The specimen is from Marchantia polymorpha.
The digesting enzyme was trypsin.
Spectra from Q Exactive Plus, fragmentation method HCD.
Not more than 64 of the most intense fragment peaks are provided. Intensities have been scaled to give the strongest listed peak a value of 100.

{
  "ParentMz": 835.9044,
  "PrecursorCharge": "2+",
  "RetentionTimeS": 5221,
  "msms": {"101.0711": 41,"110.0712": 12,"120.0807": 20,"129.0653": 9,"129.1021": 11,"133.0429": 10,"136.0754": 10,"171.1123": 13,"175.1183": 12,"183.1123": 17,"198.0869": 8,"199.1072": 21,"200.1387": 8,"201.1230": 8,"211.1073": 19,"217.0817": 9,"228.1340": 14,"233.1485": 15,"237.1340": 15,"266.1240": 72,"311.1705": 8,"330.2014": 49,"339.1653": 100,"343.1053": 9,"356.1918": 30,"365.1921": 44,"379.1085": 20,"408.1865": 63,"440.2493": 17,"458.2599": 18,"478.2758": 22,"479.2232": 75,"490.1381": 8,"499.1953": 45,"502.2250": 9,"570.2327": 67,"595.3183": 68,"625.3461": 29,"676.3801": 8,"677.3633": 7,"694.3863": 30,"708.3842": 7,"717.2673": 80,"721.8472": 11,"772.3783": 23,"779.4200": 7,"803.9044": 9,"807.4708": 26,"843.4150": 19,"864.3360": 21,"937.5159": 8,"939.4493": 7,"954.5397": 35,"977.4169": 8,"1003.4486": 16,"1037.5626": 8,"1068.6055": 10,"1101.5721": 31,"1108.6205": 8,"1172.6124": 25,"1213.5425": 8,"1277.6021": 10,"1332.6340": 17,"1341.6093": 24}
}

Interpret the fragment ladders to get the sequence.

A precursor at m/z 835.9044 with charge 2+ means a neutral mass of 1669.794 Da.

Here is the y series, read from the C-terminus and starting from water plus a proton (19.018):
y2 233.1485: +214.1307 = a gap that may be L/I + T (this step gives no order)
y3 330.2014: +97.0529 = P
y4 458.2599: +128.0585 = Q
y5 595.3183: +137.0584 = H
y6 694.3863: +99.0680 = V
y7 807.4708: +113.0845 = L/I
y8 954.5397: +147.0689 = F
y9 1101.5721: +147.0324 = M(+15.99)
y10 1172.6124: +71.0403 = A
y11 1332.6340: +160.0216 = C(+57.02)
From: last y ion; to: whole peptide (MH+); difference: 338.17 = unidentified residues

Series: b; read from: N-terminus; start: a proton (1.007):
b? 211.1073: +210.1000 = unidentified residues
b? 339.1653: +128.0580 = Q
b? 499.1953: +160.0300 = C(+57.02)
b? 570.2327: +71.0374 = A
b? 717.2673: +147.0346 = M(+15.99)
b? 864.3360: +147.0687 = F
b? 977.4169: +113.0809 = L/I
b? 1213.5425: +236.1256 = a gap that may be H + V (this step gives no order)
b? 1341.6093: +128.0668 = Q
The whole peptide (MH+ - H2O) lies 311.18 above the last b ion, matching unidentified residues

Putting the steps together: (210.1000 Da)QC[Carbamidomethyl]AM[Oxidation]FLVHQP(214.1307 Da). This is not a full sequence. Each L may be isoleucine.

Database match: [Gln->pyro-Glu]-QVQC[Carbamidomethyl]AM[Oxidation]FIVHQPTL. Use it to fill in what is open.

210.1000 Da is [Gln->pyro-Glu]-QV, whose residues add up to 210.100.
214.1307 Da is TL, whose residues add up to 214.132.
The whole peptide comes to 1669.796 Da, against 1669.794 measured.

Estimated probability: 99%
Assigned peaks:
imm. Q	101.0711
imm. H	110.0712
imm. F	120.0807
imm. C(cam)	133.0429
int. PT-CO	171.1123
a2	183.1123
int. PT	199.1072
int. VQ-CO	200.1387
b2	211.1073
int. VQ	228.1340
y2	233.1485
int. VH	237.1340
int. HQ	266.1240
a3	311.1705
y3	330.2014
b3	339.1653
int. VHQ	365.1921
int. C[Carbamidomethyl]AM[Oxidation]	379.1085
y4-H2O	440.2493
y4	458.2599
int. IVHQ	478.2758
b4	499.1953
b5	570.2327
y5	595.3183
y6-H2O	676.3801
y6-NH3	677.3633
y6	694.3863
b6	717.2673
y12-H2O 2+	721.8472
precursor-CH4SO 2+	803.9044
y7	807.4708
b7	864.3360
y8-NH3	937.5159
y8	954.5397
b8	977.4169
y9	1101.5721
y10	1172.6124
b10	1213.5425
b11-CH4SO	1277.6021
y11	1332.6340
b11	1341.6093